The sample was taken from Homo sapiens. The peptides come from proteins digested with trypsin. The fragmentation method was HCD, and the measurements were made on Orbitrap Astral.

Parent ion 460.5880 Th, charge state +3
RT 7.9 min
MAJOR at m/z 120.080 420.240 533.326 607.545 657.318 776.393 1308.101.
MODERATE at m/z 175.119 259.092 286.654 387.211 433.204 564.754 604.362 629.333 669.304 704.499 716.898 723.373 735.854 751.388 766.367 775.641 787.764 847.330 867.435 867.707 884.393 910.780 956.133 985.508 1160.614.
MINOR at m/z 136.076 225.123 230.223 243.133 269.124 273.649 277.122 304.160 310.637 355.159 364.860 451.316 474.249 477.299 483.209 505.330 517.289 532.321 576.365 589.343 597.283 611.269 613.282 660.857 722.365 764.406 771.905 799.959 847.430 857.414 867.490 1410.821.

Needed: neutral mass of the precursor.
Evaluating 3 × (m/z − 1.00728) gives 1378.742 Da.

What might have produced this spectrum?
(tmtpro)-DLAFEVPER
Reliability: 98%

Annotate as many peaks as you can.
y1 = 175.119; y2 = 304.160; y6 = 776.393; y7 = 847.430; b1 = 420.240; b2 = 533.326; b3 = 604.362; a2 = 505.330; a3 = 576.365; Imm-F = 120.080